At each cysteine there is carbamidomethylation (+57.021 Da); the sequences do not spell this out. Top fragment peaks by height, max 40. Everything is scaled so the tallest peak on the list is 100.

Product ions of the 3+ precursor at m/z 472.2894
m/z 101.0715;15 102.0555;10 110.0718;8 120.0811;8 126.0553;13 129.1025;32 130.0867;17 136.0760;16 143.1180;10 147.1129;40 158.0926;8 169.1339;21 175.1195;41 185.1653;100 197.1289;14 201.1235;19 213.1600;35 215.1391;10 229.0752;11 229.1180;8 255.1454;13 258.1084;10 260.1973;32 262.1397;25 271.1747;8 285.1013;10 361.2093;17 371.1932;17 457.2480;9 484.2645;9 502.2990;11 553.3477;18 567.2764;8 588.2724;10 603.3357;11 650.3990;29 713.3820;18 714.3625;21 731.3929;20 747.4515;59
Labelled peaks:
147.11 y1 +K
129.10 y1-H2O
130.09 y1-NH3
120.08 immonium F
Proposed peptide: KLFVNTSKRPPK - 60%

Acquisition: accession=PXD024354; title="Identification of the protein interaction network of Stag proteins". Derived from Homo sapiens. Recorded for this sample: strain: HCT116 RAD21-mAID-mClover OsTIR1; material: chromatin-bound protein immunoprecipitate. Protease: trypsin. Source instrument: Q Exactive. Fragment m/z values are singly charged equivalents where a charge could be assigned, and as recorded otherwise.